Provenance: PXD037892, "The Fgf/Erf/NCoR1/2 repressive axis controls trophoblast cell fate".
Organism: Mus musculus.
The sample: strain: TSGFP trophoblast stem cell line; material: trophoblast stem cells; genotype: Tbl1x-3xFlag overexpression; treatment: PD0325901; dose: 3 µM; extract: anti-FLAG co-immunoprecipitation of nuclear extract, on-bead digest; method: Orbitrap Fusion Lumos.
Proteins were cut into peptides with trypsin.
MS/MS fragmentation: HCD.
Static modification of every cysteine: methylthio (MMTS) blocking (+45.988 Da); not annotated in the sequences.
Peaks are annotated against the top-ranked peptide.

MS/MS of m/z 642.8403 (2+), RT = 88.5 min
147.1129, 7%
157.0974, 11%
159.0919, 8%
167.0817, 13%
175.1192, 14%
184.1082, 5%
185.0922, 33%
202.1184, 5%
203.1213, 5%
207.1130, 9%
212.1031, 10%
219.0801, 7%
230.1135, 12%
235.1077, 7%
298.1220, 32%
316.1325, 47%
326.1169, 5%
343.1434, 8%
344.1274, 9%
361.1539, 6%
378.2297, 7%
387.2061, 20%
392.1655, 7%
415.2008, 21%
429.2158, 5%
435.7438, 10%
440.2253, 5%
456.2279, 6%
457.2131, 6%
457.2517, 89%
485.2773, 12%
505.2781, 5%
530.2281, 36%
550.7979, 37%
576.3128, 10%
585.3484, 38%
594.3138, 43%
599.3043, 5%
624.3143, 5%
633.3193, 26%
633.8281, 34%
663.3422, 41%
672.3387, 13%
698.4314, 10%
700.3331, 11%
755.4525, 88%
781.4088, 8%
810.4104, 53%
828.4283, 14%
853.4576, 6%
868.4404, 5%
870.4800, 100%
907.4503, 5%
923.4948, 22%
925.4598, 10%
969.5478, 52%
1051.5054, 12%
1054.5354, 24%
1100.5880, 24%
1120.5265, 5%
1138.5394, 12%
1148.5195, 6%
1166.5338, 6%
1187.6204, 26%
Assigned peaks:
175.1192  y1 +R
457.2517  y4 +PGQ
585.3484  y5 +K
698.4314  y6 +L
755.4525  y7 +G
378.2297  y7(2+)
870.4800  y8 +D
435.7438  y8(2+)
969.5478  y9 +V
485.2773  y9(2+)
1100.5880  y10 +M
550.7979  y10(2+)
1187.6204  y11 +S
594.3138  y11(2+)
185.0922  b2 +PS
316.1325  b3 +M
415.2008  b4 +V
530.2281  b5 +D
700.3331  b7 +GL
828.4283  b8 +K
440.2253  y4-NH3
853.4576  y8-NH3
167.0817  b2-H2O
298.1220  b3-H2O
810.4104  b8-H2O
157.0974  a2
387.2061  a4
672.3387  a7
219.0801  internal SM
Rank 1: PSMVDGLKPGQR (0.99)
PTMs: none | Formula: C54H93N17O17S | Error: +0.3 ppm | Share of listed intensity explained: 71% | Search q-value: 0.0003 | Neutral mass: 1283.666 Da | Termini: one end was not made by the enzyme | Order not fixed by the main ion series: P9-Q11